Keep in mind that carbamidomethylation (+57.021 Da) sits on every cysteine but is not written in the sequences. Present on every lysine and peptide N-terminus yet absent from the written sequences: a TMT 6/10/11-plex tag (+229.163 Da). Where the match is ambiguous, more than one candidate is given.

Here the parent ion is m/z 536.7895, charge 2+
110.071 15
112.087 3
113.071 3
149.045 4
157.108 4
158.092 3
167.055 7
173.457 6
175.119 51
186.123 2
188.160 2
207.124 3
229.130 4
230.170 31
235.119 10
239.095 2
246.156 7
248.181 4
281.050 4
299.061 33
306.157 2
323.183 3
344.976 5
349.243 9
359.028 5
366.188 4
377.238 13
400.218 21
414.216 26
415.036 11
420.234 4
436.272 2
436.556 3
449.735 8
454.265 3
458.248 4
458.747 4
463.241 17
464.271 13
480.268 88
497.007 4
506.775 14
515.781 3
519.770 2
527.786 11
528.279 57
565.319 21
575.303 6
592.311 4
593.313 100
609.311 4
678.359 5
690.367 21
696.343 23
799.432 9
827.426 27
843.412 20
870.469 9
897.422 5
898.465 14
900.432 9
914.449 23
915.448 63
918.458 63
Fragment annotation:
mz,ion
175.119,y1
246.156,y2
480.268,y4
609.311,y5
696.343,y6
377.238,b1
464.271,b2
593.313,b3
690.367,b4
827.426,b5
414.216,b5^2+
898.465,b6
449.735,b6^2+
157.108,y1-H2O
158.092,y1-NH3
229.130,y2-NH3
366.188,y3-NH3
463.241,y4-NH3
575.303,b3-H2O
349.243,a1
436.272,a2
565.319,a3
799.432,a5
870.469,a6
527.786,prec-H2O^2+
528.279,prec-NH3^2+
207.124,internal-PH-CO
235.119,internal-PH
306.157,internal-PHA
110.071,imm H
112.087,imm R-NH3
230.170,cleaved tag
Leading candidate: FSEPHAR
Confidence: 99%
Chemical formula: C45[13C]4H74N13[15N]O13 | Calculated monoisotopic mass: 1071.5664 Da | Error: -1.8 ppm | Explained intensity: 64% | Neutral mass: 1071.564 Da | Stretches of unproven order: none

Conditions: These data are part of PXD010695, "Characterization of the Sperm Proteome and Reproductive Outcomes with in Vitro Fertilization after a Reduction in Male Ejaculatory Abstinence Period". Sampled organism(s): Homo sapiens. The proteins had been digested by trypsin. MS instrument: Orbitrap Fusion | fragmentation: HCD.